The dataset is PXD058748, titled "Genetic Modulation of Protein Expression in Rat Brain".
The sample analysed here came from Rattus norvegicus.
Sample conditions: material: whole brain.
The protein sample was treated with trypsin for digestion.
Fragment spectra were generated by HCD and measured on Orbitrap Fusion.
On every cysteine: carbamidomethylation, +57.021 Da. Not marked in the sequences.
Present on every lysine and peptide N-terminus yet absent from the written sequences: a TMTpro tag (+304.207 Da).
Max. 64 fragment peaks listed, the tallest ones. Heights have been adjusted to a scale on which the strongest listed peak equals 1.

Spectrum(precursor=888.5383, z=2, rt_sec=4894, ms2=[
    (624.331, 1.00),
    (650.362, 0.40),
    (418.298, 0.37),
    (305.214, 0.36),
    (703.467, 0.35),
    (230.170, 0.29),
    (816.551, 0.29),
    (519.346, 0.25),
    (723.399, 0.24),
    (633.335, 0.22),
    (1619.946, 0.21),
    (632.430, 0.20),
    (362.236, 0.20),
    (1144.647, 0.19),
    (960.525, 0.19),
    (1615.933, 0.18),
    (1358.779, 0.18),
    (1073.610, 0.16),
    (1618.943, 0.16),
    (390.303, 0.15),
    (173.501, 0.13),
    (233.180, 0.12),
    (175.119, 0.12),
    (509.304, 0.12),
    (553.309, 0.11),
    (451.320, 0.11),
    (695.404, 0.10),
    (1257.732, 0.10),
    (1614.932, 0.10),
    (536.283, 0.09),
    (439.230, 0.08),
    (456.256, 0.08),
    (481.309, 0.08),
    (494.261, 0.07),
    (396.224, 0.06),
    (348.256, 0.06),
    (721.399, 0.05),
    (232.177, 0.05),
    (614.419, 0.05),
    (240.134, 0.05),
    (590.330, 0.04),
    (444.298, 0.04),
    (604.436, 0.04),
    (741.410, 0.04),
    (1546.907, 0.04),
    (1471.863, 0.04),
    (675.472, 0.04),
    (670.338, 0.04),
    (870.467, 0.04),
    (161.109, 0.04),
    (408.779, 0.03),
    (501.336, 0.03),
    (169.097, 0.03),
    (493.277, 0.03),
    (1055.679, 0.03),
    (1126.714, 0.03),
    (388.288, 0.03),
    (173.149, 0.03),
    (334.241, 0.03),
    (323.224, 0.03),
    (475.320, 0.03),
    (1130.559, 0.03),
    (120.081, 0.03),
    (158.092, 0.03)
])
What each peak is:
175.119,y1
456.256,y4
553.309,y5
650.362,y6
721.399,y7
960.525,y10
1073.610,y11
1144.647,y12
1257.732,y13
1358.779,y14
418.298,b1
519.346,b2
632.430,b3
703.467,b4
816.551,b5
1055.679,b8
1126.714,b9
158.092,y1-NH3
439.230,y4-NH3
536.283,y5-NH3
633.335,y6-NH3
501.336,b2-H2O
614.419,b3-H2O
390.303,a1
604.436,a3
675.472,a4
169.097,internal AP
240.134,internal APA
305.214,cleaved tag
Hits:
1) LTLALAPAAPPPPSR: 0.99
Elemental formula: C76[13C]7H139N19[15N]2O21 | Precursor error: -0.5 ppm | Bonds covered: 10 of 14 | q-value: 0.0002 | Source protein: Proline rich 36 (Prr36, D3ZUH5) | Taxon: Rattus norvegicus | Measured neutral mass: 1775.062 Da